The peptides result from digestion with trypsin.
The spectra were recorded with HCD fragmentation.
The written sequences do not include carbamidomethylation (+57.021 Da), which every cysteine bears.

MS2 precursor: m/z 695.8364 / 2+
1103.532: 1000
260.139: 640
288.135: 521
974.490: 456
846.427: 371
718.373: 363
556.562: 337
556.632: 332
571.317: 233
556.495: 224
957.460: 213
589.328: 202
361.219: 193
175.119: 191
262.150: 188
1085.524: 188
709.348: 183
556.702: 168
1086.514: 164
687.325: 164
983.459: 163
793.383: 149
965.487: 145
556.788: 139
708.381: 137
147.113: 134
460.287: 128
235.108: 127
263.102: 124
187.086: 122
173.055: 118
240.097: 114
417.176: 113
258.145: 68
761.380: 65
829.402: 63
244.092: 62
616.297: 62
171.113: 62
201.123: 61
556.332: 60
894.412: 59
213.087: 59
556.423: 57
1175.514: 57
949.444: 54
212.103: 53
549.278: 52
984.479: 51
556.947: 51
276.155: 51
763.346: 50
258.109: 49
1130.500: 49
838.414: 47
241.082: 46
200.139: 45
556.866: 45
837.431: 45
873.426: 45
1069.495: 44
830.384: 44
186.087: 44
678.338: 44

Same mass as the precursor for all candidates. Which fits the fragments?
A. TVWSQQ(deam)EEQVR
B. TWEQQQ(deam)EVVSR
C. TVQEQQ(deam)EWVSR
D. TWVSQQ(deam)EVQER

Option B. For the b and y ions, the match counts are 2 for A, 11 for B, 4 for C and 3 for D.

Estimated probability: 0.99
Annotation: 175.119 is y1+, 262.150 is y2+, 361.219 is y3+, 460.287 is y4+, 589.328 is y5+, 718.373 is y6+, 846.427 is y7+, 974.490 is y8+, 1103.532 is y9+, 288.135 is b2+, 417.176 is b3+, 571.317 is y5-H2O+, 829.402 is y7-NH3+, 957.460 is y8-NH3+, 1085.524 is y9-H2O+, 260.139 is a2+, 687.325 is parent-NH3++, 240.097 is int. EQ-H2O, 258.109 is int. EQ